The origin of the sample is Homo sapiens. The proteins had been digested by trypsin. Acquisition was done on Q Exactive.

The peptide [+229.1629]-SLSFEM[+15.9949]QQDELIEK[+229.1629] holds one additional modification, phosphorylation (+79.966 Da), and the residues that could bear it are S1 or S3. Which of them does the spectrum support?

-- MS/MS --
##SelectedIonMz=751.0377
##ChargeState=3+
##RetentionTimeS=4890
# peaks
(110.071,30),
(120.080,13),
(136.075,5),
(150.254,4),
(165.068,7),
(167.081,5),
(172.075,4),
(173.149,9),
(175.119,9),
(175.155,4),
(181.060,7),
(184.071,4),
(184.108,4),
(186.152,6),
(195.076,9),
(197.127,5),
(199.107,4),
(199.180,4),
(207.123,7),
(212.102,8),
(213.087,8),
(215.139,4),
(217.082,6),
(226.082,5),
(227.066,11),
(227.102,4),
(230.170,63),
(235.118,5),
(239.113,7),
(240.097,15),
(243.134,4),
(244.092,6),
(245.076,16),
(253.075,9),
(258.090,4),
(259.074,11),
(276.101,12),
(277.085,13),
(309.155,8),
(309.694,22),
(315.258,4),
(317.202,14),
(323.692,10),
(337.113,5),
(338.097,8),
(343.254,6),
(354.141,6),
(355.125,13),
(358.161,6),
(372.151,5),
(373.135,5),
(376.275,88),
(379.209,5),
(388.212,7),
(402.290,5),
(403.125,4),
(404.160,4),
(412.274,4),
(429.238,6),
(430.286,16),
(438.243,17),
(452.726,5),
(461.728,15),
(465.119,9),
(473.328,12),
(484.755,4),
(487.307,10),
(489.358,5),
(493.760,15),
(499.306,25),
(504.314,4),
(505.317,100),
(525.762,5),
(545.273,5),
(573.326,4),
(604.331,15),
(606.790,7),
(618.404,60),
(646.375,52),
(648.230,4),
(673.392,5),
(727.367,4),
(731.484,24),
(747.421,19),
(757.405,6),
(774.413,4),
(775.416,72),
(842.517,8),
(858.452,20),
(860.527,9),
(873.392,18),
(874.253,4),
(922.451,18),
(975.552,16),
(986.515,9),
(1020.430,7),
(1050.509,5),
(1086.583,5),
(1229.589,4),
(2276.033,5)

Agreement with b1 at 317.202 and b2 at 430.286 is found for S3 but not for S1. The modification is placed on S3, which gives [+229.1629]-SLS[+79.9663]FEM[+15.9949]QQDELIEK[+229.1629].

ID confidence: firm
Fragment assignments:
120.08	F immonium
215.14	int EL-CO
217.08	int DE-CO
227.07	int DE-H2O
230.17	cleaved tag
243.13	int EL
244.09	int QD
245.08	int DE
259.07	int EM[+15.9949]-H2O
276.10	int M[+15.9949]Q
277.09	int EM[+15.9949]
317.20	b1
355.13	int QDE-H2O
358.16	int DEL
372.15	int QQD
373.14	int QDE
376.28	y1
402.29	a2
404.16	int M[+15.9949]QQ
412.27	b2-H2O
430.29	b2
487.31	y2-H2O
499.31	b3-H3PO4
505.32	y2
618.40	y3
646.38	b4-H3PO4
731.48	y4
775.42	b5-H3PO4
842.52	y5-H2O
860.53	y5
873.39	b5
922.45	b6-H3PO4
975.55	y6
1020.43	b6
1050.51	b7-H3PO4
1086.58	y7-NH3